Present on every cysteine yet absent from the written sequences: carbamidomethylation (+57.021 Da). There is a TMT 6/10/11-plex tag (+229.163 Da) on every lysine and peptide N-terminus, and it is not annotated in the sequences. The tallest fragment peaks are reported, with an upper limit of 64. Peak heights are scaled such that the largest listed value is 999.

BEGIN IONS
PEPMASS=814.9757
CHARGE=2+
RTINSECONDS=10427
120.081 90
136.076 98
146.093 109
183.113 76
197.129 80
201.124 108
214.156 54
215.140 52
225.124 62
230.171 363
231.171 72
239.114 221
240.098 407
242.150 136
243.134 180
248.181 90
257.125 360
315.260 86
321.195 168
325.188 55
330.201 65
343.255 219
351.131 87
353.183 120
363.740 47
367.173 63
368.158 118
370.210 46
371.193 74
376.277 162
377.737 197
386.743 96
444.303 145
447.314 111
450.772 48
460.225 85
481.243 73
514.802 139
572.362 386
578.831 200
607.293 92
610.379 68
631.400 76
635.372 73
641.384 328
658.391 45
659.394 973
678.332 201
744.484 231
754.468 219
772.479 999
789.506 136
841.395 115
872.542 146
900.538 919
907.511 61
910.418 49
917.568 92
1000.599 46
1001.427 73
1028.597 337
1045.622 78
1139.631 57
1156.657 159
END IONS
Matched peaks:
  231.171 y2
  343.255 b1
  444.303 b2
  572.362 b3
  659.394 b4
  772.479 b5
  900.538 b6
  1028.597 b7
  1156.657 b8
  641.384 b4-H2O
  754.468 b5-H2O
  1139.631 b8-NH3
  315.260 a1
  631.400 a4
  744.484 a5
  872.542 a6
  1000.599 a7
  183.113 SL-H2O internal
  201.124 SL internal
  214.156 LQ-CO internal
  215.140 LE-CO internal
  225.124 LE-H2O internal
  242.150 LQ internal
  243.134 LE internal
  257.125 QQ internal
  353.183 QLE-H2O internal
  370.210 LQQ internal
  371.193 QLE internal
  230.171 tag ion
Call: ITQSLQQQLEVI
Match probability: 0.99
Formula: C69[13C]4H126N17[15N]O23 | Share of listed intensity explained: 64% | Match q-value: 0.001 | Observed mass: 1627.937 Da | Order taken from the database: L9-E10, V11-I12

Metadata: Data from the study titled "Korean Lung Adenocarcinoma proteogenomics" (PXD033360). The sample derives from Homo sapiens. Sample details: material: lung tissue; clinical group: never-smoker lung adenocarcinoma without EGFR or ALK alteration; extract: tryptic peptides, high-pH reversed-phase fraction, global proteome; fraction: 20. Protein cleavage by trypsin. Note that the data were acquired on Q Exactive with HCD fragmentation.